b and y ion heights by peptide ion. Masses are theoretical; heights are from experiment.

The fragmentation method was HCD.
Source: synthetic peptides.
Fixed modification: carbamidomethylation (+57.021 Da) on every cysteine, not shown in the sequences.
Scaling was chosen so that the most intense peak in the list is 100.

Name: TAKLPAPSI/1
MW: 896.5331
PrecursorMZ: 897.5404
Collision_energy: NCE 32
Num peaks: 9
301.187 11 b3
316.187 100 y3
387.224 6 y4
414.271 51 b4
484.277 43 y5
511.324 6 b5
582.361 15 b6
597.361 9 y6
725.456 5 y7

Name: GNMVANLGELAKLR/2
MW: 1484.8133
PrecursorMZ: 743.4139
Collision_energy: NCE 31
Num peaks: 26
172.072 43 b2
175.119 11 y1
288.203 11 y2
303.112 85 b3
402.181 19 b4
416.298 9 y3
450.287 2 y8^2+
473.218 6 b5
487.335 11 y4
507.309 7 y9^2+
542.827 17 y10^2+
587.261 3 b6
592.362 19 y11^2+
600.419 15 y5
657.882 15 y12^2+
700.345 8 b7
714.903 4 y13^2+
729.462 9 y6
786.483 93 y7
886.409 1 b9
899.567 30 y8
1013.610 53 y9
1084.647 100 y10
1183.716 21 y11
1311.709 1 b13
1314.756 3 y12

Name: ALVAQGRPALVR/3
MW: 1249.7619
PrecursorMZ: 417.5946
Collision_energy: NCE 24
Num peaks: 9
175.119 2 y1
185.128 11 b2
284.197 2 b3
384.746 3 y7^2+
448.775 10 y8^2+
484.293 49 y9^2+
533.828 100 y10^2+
555.361 2 y5
590.370 5 y11^2+

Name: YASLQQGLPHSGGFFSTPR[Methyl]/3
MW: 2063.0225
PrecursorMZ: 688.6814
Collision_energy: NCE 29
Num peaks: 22
189.135 12 y1
235.108 51 b2
286.187 4 y2
311.171 3 y5^2+
322.140 38 b3
474.267 5 y4
553.773 22 y10^2+
563.282 5 b5
602.299 91 y11^2+
621.336 12 y5
658.841 13 y12^2+
687.352 39 y13^2+
751.381 34 y14^2+
815.410 32 y15^2+
825.425 5 y7
871.952 24 y16^2+
882.447 24 y8
915.468 100 y17^2+
950.987 15 y18^2+
969.479 43 y9
1106.538 7 y10
1203.591 78 y11

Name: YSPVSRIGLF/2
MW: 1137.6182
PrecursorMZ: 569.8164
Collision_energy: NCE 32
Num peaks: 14
166.086 31 y1
251.103 17 b2
279.170 3 y2
336.192 1 y3
444.769 100 y8^2+
488.285 3 y9^2+
605.377 4 y5
690.357 3 b6
692.409 88 y6
791.477 50 y7
860.462 2 b8
888.530 91 y8
973.547 3 b9
975.562 10 y9

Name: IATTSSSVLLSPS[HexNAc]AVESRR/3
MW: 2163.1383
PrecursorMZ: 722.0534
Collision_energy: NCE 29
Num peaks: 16
175.119 2 y1
185.128 36 b2
286.176 11 b3
387.224 2 b4
418.252 4 y3
552.786 3 y8^2+
596.302 15 y9^2+
652.844 18 y10^2+
709.386 29 y11^2+
758.920 17 y12^2+
802.436 31 y13^2+
845.952 57 y14^2+
889.468 92 y15^2+
939.992 52 y16^2+
990.516 100 y17^2+
1026.034 37 y18^2+

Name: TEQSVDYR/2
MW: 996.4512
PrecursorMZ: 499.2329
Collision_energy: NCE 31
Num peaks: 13
175.119 12 y1
231.098 52 b2
276.642 2 y4^2+
320.158 1 y5^2+
338.182 92 y2
359.156 8 b3
384.188 6 y6^2+
446.188 4 b4
453.209 33 y3
552.278 17 y4
639.310 72 y5
767.368 100 y6
896.411 7 y7

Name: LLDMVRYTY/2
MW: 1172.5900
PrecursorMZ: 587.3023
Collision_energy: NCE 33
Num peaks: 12
182.081 6 y1
227.175 10 b2
283.129 2 y2
342.202 11 b3
602.293 9 y4
701.362 14 y5
728.412 3 b6
832.402 26 y6
891.476 1 b7
947.429 100 y7
992.523 2 b8
1060.513 18 y8